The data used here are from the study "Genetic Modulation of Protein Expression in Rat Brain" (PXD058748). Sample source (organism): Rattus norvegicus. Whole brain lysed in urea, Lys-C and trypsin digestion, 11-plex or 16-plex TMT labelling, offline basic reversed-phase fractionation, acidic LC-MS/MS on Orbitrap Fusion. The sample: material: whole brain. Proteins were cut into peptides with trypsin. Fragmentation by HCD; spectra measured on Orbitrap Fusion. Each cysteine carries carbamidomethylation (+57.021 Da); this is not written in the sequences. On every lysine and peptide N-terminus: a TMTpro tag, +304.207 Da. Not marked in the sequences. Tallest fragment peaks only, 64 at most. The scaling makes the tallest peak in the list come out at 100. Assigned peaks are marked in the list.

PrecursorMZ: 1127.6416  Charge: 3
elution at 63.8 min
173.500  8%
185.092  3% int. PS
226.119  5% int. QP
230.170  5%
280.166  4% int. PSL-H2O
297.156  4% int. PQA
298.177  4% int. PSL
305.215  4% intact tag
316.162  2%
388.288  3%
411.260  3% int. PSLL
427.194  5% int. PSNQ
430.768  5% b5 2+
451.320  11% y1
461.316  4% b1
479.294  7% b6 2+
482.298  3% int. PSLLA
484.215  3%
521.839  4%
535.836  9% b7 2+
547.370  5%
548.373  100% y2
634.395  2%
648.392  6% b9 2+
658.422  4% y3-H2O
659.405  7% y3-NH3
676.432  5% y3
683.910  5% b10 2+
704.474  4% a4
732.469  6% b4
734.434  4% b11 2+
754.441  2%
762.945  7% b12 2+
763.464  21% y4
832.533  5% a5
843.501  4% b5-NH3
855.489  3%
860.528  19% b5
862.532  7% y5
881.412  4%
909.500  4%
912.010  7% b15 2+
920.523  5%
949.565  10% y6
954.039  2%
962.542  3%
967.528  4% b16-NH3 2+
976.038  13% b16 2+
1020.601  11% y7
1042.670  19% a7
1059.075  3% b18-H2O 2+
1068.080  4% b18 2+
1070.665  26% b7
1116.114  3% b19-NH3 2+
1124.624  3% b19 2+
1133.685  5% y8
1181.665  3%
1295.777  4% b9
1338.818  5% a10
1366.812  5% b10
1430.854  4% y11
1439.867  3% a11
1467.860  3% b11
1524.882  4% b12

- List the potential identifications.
  RATVQPLPQATGPSNQPSLLASVSQPK (very high, 99%)

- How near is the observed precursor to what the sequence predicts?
  m/z calculated: 1127.6430. Resulting error: -1.3 ppm.

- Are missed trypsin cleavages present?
  1 missed: after R1.

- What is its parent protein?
  AP2-associated protein kinase 1 (Aak1, P0C1X8), residues 392 to 418; the same sequence is also encoded elsewhere (other genes: 1).